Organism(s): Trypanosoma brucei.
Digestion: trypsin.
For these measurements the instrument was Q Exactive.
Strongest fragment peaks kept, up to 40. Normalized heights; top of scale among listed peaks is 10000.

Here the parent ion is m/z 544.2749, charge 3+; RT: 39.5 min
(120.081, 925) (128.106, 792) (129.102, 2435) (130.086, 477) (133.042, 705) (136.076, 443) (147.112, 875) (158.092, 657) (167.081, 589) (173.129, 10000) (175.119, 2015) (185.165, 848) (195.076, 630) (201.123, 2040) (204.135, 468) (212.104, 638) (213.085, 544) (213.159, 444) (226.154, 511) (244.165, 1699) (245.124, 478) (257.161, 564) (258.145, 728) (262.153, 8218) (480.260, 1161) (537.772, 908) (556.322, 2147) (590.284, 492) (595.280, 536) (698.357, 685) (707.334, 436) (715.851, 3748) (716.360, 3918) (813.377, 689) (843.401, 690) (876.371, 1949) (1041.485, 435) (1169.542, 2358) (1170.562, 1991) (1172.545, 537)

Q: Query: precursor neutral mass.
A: With 1.00728 as the proton mass, (m/z − 1.00728) × 3 = 1629.803 Da.

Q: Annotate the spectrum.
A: 158.09 is y1-17 | 173.13 is a2 | 175.12 is y1 | 201.12 is b2 | 245.12 is y2-17 | 258.15 is b3 | 262.15 is y2 | 480.26 is y8(2+) | 537.77 is y9(2+) | 590.28 is y5 | 595.28 is y10(2+) | 707.33 is y13-17(2+) | 715.85 is y13(2+) | 843.40 is y7-17 | 1172.55 is y10-17

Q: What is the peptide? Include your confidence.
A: TVGAIDDVNRVNDSR (firm, 99%)

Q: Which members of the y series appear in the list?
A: y1, y2, y5, y8, y9, y10 and y13.